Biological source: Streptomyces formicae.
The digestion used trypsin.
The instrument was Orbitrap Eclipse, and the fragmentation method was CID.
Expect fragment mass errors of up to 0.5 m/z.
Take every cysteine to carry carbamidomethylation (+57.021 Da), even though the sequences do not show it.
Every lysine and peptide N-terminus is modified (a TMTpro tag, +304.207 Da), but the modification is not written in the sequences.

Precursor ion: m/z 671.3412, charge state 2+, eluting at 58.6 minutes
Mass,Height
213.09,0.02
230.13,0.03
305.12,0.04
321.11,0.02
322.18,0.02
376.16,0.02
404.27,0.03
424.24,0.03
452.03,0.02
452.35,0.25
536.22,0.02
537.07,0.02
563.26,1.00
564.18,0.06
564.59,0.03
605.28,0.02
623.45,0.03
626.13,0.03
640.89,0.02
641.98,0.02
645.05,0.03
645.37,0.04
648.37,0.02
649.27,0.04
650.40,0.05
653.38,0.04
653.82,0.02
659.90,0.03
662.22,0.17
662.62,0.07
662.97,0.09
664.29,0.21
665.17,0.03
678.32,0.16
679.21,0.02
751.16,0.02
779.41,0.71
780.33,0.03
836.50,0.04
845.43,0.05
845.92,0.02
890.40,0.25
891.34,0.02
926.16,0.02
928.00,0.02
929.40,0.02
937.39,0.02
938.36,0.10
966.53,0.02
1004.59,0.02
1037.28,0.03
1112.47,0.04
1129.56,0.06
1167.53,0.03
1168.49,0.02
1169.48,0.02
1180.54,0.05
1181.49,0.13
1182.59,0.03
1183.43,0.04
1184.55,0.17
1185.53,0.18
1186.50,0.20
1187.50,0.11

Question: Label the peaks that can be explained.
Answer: [(563.26, "y5"), (678.32, "y6"), (890.40, "y8"), (452.35, "b1"), (664.29, "b3"), (779.41, "b4"), (836.50, "b5"), (1004.59, "b7"), (1167.53, "b8"), (321.11, "y2-NH3"), (424.24, "a1"), (662.22, "parent-H2O^2"), (564.18, "y5 13C"), (665.17, "b3 13C"), (679.21, "y6 13C"), (780.33, "b4 13C"), (891.34, "y8 13C"), (1168.49, "b8 13C")]

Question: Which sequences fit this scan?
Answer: FPDDGPAYR, probability 99%

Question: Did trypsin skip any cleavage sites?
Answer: Missed sites: 0.

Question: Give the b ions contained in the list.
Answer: b1, b3, b4, b5, b7 and b8.